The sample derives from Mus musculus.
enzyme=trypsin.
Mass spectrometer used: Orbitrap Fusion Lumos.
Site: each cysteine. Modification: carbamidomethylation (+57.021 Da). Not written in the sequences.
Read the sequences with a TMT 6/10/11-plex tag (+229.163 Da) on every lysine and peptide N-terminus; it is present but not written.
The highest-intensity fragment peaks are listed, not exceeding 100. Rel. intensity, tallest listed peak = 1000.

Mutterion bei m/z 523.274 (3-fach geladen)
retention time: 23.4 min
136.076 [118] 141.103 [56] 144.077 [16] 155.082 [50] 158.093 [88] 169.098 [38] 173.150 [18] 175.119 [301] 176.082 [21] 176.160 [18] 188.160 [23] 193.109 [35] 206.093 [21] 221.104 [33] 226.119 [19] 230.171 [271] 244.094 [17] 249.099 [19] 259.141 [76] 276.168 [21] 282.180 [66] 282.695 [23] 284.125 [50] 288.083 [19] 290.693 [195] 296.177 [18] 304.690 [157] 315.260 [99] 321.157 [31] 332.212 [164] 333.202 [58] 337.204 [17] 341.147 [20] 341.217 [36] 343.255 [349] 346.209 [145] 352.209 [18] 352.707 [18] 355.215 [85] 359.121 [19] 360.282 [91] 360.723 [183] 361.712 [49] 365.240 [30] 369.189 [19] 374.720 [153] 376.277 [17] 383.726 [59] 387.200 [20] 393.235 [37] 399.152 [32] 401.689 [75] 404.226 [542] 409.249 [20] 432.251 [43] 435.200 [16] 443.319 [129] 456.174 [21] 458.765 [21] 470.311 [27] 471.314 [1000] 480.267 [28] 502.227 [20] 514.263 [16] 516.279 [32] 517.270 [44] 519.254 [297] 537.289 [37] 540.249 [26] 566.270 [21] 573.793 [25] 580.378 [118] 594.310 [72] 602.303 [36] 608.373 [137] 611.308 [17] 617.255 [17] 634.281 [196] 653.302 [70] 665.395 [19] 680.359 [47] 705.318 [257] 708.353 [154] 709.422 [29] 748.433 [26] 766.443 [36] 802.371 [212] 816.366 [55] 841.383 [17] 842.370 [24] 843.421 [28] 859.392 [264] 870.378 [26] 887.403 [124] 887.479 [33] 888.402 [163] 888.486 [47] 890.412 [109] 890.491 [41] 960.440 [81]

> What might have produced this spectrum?
- LQHTGPADDGATR: 99%

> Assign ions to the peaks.
175.119: y1
276.168: y2
404.226: y4
519.254: y5
634.281: y6
705.318: y7
802.371: y8
401.689: y8^2+
859.392: y9
960.440: y10
343.255: b1
471.314: b2
608.373: b3
304.690: b3^2+
709.422: b4
355.215: b4^2+
766.443: b5
383.726: b5^2+
432.251: b6^2+
611.308: b10^2+
158.093: y1-NH3
259.141: y2-NH3
387.200: y4-NH3
502.227: y5-NH3
617.255: y6-NH3
841.383: y9-H2O
842.370: y9-NH3
540.249: y11-H2O^2+
296.177: b3-NH3^2+
346.209: b4-H2O^2+
748.433: b5-H2O
374.720: b5-H2O^2+
458.765: b7-H2O^2+
516.279: b8-H2O^2+
573.793: b9-H2O^2+
602.303: b10-H2O^2+
315.260: a1
443.319: a2
580.378: a3
517.270: prec-H2O^3+
141.103: int(PA-CO)
155.082: int(GP)
169.098: int(PA)
226.119: int(GPA)
244.094: int(DGA)
284.125: int(PAD)
288.083: int(DDG)
341.147: int(GPAD)
359.121: int(ADDG)
399.152: int(PADD)
456.174: int(PADDG)
230.171: cleaved tag
Probably mixed in: YSGGNYR, charge 2, m/z 523.27; its peaks: b2 480.267, b3 537.289, y5 566.270, b4 594.310, y6 653.302, b5 708.353